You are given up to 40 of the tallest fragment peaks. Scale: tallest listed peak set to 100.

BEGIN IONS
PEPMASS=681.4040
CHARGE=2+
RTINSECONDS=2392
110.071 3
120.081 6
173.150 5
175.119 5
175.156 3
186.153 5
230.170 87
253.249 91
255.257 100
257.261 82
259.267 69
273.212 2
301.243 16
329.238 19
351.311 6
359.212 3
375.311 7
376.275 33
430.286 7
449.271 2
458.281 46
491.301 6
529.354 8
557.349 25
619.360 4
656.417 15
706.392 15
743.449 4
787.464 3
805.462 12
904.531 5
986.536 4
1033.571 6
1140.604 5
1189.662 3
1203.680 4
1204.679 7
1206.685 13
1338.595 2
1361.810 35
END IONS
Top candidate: (+229.16)-VEVVSQDK(+229.16)
Match probability: 0.99
Next best: -
Molecular formula: C54[13C]8H106N12[15N]2O19
Precursor error: -2.4 ppm
Explained intensity: 45%
Bonds covered: 7 of 7
Source protein: Uncharacterized protein (KIW84_012355, A0A9D5GW67)
Protein positions: 112-119
Measured neutral mass: 1360.793 Da
Peak labels: 230.170 is whole tag, 301.243 is a1, 329.238 is b1, 376.275 is y1, 430.286 is a2, 458.281 is b2, 491.301 is y2, 529.354 is a3, 557.349 is b3, 619.360 is y3, 656.417 is b4, 706.392 is y4, 743.449 is b5, 805.462 is y5, 904.531 is y6, 986.536 is b7, 1033.571 is y7, 1361.810 is precursor

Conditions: The sample derives from Lathyrus oleraceus subsp. oleraceus. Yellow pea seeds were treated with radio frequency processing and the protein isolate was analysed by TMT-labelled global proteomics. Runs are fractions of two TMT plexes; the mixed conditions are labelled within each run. Conditions of this sample: material: seed protein isolate. The protease here was trypsin. MS used: Q Exactive.